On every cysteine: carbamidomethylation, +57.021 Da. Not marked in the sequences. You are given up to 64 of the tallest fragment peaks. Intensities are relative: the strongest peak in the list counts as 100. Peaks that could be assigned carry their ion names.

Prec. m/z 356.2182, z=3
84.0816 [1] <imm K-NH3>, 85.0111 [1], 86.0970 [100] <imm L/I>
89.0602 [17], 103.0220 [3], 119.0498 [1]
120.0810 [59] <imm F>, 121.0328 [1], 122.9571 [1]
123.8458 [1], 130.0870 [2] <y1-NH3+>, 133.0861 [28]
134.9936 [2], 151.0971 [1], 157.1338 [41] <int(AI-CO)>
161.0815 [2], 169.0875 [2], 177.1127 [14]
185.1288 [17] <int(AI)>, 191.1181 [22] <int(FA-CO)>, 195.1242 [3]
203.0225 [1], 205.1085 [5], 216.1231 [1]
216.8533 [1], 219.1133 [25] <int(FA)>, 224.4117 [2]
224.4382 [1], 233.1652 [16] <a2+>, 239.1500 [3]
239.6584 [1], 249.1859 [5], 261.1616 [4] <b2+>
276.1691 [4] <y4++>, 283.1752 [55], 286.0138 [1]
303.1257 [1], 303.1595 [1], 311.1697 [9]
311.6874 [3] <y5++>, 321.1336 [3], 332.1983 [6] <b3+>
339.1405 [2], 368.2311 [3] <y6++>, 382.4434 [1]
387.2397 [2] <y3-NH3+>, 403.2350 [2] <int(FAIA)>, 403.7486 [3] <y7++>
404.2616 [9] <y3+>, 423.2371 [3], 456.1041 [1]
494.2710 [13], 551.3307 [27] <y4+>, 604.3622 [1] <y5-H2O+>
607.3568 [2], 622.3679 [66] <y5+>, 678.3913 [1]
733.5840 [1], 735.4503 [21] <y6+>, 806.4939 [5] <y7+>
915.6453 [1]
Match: IFAIAFTRK 99%
Mods: none
Explained intensity: 69%
Bond coverage: 5 of 8
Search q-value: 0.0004
Precursor neutral mass: 1065.633 Da

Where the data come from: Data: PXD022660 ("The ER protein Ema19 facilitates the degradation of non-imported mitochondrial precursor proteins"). Organisms in this study: Chlamydomonas reinhardtii and Saccharomyces cerevisiae. Sample details: material: cell lysate; medium: full medium with 2% glucose; extract: GFP-Trap co-immunoprecipitation, on-bead tryptic digest. Peptides were generated by digestion with trypsin. The mass spectrometer used for acquisition was Q Exactive HF. Fragment m/z values are singly charged equivalents where a charge could be assigned, and as recorded otherwise.